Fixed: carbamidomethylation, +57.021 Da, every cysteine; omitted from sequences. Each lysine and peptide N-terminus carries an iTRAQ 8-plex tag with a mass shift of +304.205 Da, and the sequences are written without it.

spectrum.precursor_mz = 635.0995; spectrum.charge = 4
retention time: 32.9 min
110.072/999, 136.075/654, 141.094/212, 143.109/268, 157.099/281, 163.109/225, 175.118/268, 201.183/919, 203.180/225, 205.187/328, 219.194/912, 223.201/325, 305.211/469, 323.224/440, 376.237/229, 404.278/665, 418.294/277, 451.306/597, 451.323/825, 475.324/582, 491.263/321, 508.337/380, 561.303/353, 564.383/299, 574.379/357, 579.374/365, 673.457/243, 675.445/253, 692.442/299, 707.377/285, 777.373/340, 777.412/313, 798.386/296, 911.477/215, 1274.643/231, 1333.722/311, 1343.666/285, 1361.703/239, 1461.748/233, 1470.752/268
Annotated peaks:
- 451.323: y1
- 404.278: b1
- 475.324: b2
- 574.379: b3
- 673.457: b4
- 1274.643: b9
- 1361.703: b10
- 675.445: y3-NH3
- 1343.666: b10-H2O
- 110.072: imm. H
- 136.075: imm. Y
- 305.211: intact tag
Sequences that fit:
- VAVVEYHDGSHAYIQLK (0.90)
Mods: only the fixed ones; Molecular formula: C102[13C]14H181N29[15N]2O32; Monoisotopic mass: 2536.3899 Da; Bond coverage: 7 of 16; Protein: von Willebrand factor (VWF, A0ABI7ZWC1); Position in protein: 1387-1403; Organism: Felis catus; Residues the ladder does not order: E5-G9, H11-L16

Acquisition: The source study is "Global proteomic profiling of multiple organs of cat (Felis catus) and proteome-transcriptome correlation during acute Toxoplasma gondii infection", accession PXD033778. The sample under study is from Felis catus. Sample details: time: 7 days post-infection. Digestion: trypsin. Mass spectrometer used: TripleTOF 5600.